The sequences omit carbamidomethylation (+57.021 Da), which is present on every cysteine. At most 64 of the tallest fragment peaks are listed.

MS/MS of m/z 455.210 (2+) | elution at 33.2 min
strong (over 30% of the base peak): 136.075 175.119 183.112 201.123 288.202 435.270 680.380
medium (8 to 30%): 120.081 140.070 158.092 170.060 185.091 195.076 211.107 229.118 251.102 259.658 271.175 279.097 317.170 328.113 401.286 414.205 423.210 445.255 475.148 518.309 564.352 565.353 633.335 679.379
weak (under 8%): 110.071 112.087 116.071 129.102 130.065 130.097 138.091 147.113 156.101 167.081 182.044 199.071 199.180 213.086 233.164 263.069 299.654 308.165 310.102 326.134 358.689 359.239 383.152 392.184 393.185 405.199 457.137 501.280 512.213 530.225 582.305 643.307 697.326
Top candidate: (-17.03)-QTDM(+15.99)FIR
ID confidence: 0.99
Runners-up: none
Chemical formula: C39H60N10O13S
Calculated mass: 908.4062 Da
Explained intensity: 41%
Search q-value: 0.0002
Precursor neutral mass: 908.405 Da
Residues the ladder does not order: Q1-T2
Annotation:
mz,ion
175.12,y1
288.20,y2
435.27,y3
423.21,p-CH4SO 2+
633.34,y5-CH4SO
195.08,b2-H2O
120.08,immonium F
271.18,y2-NH3
475.15,b4
518.31,y4-CH4SO
185.09,a2
328.11,b3
158.09,y1-NH3
310.10,b3-H2O
582.31,y4
213.09,b2
457.14,b4-H2O
112.09,immonium R-NH3
697.33,y5

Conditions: Proteolytic enzyme: trypsin. Acquired on Q Exactive with HCD.